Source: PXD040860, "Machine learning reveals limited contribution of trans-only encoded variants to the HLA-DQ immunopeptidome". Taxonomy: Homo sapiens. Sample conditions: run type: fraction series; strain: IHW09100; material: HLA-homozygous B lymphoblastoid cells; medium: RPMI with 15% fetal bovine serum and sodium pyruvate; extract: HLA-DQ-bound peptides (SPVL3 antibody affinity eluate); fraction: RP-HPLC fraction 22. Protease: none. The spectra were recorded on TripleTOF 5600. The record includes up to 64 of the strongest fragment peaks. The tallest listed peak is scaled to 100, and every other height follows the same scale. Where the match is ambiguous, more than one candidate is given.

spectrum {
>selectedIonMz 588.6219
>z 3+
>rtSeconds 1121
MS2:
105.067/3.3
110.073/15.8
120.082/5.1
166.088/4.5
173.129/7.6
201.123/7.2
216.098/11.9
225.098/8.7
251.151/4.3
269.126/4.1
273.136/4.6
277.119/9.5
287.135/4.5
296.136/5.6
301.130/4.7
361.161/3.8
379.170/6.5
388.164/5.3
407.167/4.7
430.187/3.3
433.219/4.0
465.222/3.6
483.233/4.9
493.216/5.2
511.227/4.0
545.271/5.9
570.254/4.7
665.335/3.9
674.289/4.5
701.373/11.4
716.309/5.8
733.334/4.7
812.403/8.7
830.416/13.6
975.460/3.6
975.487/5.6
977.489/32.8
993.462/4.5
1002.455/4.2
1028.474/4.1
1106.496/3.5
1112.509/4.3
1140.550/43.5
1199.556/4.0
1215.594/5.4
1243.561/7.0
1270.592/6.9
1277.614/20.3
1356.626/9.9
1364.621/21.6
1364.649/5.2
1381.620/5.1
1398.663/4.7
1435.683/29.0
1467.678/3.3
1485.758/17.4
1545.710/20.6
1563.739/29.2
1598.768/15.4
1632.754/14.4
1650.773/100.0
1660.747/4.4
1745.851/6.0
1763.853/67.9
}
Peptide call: ISQASHYFERHLEF
Assignment confidence: secure
Mods: none
Error: +0.7 ppm
Observed mass: 1762.844 Da
Annotation: {"110.073": "immonium H", "120.082": "immonium F", "166.088": "y1", "173.129": "a2", "201.123": "b2", "216.098": "int(SQ)", "225.098": "int(SH)", "251.151": "int(HL)", "269.126": "int(SQA-H2O)", "273.136": "y4²⁺", "277.119": "y2-H2O", "287.135": "int(SQA)", "296.136": "int(ASH)", "301.130": "int(HY)", "388.164": "int(SHY)", "433.219": "int(FER)", "545.271": "y4", "701.373": "y5", "812.403": "y6-H2O", "830.416": "y6", "977.489": "y7", "1140.550": "y8", "1277.614": "y9", "1356.626": "b11", "1364.649": "y10", "1435.683": "y11", "1545.710": "y12-H2O", "1563.739": "y12", "1598.768": "b13", "1632.754": "y13-H2O", "1650.773": "y13", "1763.853": "parent"}